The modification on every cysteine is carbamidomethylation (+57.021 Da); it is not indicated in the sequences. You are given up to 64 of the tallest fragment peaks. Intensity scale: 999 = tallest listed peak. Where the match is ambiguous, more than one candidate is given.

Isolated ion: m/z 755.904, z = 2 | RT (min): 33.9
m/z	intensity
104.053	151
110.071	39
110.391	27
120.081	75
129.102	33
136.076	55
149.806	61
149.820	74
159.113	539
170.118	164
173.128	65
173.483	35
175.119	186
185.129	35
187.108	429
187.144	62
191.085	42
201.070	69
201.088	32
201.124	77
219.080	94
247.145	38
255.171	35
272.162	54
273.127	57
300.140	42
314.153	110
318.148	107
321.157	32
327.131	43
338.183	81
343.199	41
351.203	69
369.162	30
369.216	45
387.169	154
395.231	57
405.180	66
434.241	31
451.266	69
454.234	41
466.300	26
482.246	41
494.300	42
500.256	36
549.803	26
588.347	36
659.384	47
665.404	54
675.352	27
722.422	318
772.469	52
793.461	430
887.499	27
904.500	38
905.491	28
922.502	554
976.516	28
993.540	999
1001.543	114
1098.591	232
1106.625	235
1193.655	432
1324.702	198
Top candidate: SVMSLAEAGK[hydroxyisobutyryl]LYR
Certainty: 90%
PTMs: hydroxyisobutyrylation on K10
Theoretical neutral mass: 1509.7861 Da
Intensity explained: 76%
Cleavages seen: 11 of 12
Protein's organism: Mus musculus
Measured neutral mass: 1509.793 Da
Stretches of unproven order: S1-V2
Identified fragments: y1 175.119, y2 338.183, y3 451.266, y4 665.404, y5 722.422, y6 793.461, y7 922.502, y8 993.540, y9 1106.625, y10 1193.655, y11 1324.702, b2 187.108, b3 318.148, b4 405.180, y2-NH3 321.157, y3-NH3 434.241, y7-H2O 904.500, y8-NH3 976.516, b3-H2O 300.140, b4-H2O 387.169, b5-H2O 500.256, a2 159.113, int(SL-CO) 173.128, int(LA) 185.129, int(MS-CO) 191.085, int(MS-H2O) 201.070, int(AE) 201.088, int(SL) 201.124, int(MS) 219.080, int(GK[hydroxyisobutyryl]) 272.162, int(AGK[hydroxyisobutyryl]) 343.199, imm M 104.053, imm Y 136.076

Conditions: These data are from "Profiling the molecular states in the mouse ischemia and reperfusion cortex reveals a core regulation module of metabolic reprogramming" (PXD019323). Material from Mus musculus was analysed. Brain tissue lysed in 8 M urea, reduced, alkylated, trypsin digested; lactylpeptides enriched with pan anti-lactyllysine antibody beads; nanoLC (EASY-nLC 1000, 15 cm C18) on Q Exactive Plus, DDA top 12. Enzyme used for proteolysis: trypsin. Setup: Q Exactive Plus, HCD.